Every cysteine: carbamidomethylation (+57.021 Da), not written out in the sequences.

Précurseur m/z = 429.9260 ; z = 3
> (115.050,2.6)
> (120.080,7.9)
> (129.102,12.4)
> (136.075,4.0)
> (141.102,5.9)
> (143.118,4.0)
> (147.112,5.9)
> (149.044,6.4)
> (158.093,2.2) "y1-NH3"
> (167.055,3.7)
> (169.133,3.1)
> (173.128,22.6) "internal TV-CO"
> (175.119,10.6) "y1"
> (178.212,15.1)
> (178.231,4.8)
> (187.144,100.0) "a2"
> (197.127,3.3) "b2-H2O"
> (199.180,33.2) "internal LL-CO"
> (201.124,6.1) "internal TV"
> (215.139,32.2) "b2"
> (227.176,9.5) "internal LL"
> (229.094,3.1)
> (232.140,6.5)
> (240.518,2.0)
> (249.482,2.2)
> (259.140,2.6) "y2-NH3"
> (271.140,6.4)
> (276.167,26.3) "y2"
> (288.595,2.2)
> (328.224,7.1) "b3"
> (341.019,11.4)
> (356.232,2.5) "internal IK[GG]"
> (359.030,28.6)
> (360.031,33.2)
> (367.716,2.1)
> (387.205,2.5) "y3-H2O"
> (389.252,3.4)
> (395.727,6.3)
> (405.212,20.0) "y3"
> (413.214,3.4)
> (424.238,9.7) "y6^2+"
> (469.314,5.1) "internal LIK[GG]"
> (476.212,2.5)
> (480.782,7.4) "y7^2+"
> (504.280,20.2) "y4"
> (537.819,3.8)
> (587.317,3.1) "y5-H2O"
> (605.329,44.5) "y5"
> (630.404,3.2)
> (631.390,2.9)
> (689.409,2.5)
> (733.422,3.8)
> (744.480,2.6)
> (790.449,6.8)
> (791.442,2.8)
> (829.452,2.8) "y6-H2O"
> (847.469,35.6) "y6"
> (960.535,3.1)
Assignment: TLLIK[GG]TVETR, 0.99
Modifications: a diglycine remnant of ubiquitin on K5 | Calculated mass: 1286.7558 Da | Mass error: +0.3 ppm | Share of listed intensity explained: 65% | Source protein: Vimentin (VIM, P08670) | Residues the ladder does not order: T1-L2

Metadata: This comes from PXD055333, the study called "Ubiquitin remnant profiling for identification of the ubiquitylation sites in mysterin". The sample was prepared from Homo sapiens. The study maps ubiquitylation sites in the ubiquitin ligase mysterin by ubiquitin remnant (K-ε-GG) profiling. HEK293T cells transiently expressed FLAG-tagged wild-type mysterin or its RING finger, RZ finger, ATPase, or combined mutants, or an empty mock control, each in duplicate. Experimental condition: strain: HEK293T; material: cells; genotype: mysterin RING finger mutant (H4014N) overexpression; extract: K-ε-GG ubiquitin remnant peptide enrichment. The proteins were cleaved with trypsin. Peptides were fragmented with HCD and the spectra were recorded on Orbitrap Fusion Lumos.